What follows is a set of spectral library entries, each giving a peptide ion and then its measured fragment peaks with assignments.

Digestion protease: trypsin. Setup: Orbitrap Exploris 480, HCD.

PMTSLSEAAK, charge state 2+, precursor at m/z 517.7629
101.071: 0.335
104.053: 0.099 "imm. M"
110.071: 0.156
119.081: 0.157
129.102: 0.282 "y1-18"
130.087: 0.105 "y1-17"
136.076: 0.634
147.113: 0.199 "y1"
153.102: 0.402
175.119: 0.196
201.105: 0.632 "a2"
229.099: 0.292 "b2"
230.113: 0.162
251.102: 0.089
289.187: 0.094 "y3"
330.148: 0.091 "b3"
386.225: 0.086
457.263: 0.110
457.759: 0.265
505.259: 0.164 "y5"
508.757: 0.208 "precursor-18^2"
514.770: 0.126
515.274: 0.273
571.817: 0.134
572.318: 0.211
604.306: 0.086
618.343: 0.107 "y6"
627.333: 0.089
627.833: 0.138
635.845: 0.118
636.346: 0.175
693.363: 0.094
693.858: 0.205
705.377: 0.234 "y7"
728.410: 0.173
791.458: 0.113
804.421: 0.366
806.425: 1.000 "y8"
866.440: 0.088
937.465: 0.437 "y9"
Conf.: confident, 99%